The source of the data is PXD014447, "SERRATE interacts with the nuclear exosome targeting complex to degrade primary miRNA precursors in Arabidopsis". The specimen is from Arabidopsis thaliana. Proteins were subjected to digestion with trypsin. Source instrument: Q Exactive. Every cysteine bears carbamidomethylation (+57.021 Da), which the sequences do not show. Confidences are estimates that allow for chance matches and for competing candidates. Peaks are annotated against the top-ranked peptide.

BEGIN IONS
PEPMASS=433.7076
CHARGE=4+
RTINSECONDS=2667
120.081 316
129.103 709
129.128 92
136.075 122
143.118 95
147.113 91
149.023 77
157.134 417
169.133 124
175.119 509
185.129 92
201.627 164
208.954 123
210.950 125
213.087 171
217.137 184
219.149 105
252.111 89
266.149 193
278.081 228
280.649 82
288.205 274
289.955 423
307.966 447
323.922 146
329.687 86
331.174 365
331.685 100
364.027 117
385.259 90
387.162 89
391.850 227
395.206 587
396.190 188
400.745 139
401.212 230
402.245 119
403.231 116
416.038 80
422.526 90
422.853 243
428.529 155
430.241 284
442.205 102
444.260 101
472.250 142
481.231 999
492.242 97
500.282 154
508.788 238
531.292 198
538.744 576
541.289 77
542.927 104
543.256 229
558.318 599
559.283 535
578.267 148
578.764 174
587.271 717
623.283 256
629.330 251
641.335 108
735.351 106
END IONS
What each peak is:
- 175.119: y1
- 401.212: y3
- 329.687: y5^2
- 395.206: y6^2
- 481.231: y8^2
- 538.744: y9^2
- 587.271: y10^2
- 391.850: y10^3
- 331.174: b3
- 430.241: b4
- 559.283: b5
- 641.335: y5-NH3
- 578.267: y10-H2O^2
- 402.245: a4
- 531.292: a5
- 472.250: SRVE internal
- 578.764: y10-H2O^2+i
Rank 1: SSRVEPDGDMTRPER
Match confidence: very high
Alternative assignments: none close
Formula: C68H114N24O27S
Theoretical neutral mass: 1730.8006 Da
Precursor mass error: +0.4 ppm
Share of listed intensity explained: 41%
Bonds covered: 9 of 14
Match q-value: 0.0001
Observed mass: 1730.801 Da
Residues whose order the peaks leave open: S1-R3, G8-D9, T11-R12, P13-E14